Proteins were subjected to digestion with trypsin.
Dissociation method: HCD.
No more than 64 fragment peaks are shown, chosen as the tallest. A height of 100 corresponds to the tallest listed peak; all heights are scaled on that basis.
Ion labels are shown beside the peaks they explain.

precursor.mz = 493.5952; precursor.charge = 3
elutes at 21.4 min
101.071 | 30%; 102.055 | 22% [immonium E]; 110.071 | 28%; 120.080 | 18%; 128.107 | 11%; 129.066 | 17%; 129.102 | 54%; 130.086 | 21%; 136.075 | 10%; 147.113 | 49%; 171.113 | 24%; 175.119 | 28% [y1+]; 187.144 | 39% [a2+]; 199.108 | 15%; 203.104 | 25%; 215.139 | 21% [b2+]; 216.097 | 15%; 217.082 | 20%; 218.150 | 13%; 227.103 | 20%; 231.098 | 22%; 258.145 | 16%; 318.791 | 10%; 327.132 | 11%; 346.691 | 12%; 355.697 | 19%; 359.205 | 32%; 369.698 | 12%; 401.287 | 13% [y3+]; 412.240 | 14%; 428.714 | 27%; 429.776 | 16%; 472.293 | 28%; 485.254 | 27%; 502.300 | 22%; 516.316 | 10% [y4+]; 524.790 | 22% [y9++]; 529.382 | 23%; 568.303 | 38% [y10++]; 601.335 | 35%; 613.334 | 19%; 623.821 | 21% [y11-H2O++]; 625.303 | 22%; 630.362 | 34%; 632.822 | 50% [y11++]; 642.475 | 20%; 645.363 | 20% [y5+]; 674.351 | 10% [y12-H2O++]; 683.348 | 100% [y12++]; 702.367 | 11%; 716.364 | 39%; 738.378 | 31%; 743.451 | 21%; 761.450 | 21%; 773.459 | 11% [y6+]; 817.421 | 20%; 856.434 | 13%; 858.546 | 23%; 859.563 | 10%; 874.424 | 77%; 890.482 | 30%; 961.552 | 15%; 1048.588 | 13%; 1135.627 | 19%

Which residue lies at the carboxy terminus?
Arginine, R.

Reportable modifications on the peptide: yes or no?
No, nothing to report.

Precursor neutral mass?
Neutral mass = 3 × (m/z − 1.00728) = 1477.764 Da.

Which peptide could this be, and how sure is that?
ITESSSTKEDLLR
Conf.: confident

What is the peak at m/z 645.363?
Assignment for m/z 645.363: y5+, i.e. the last 5 residues (EDLLR), charge 1+.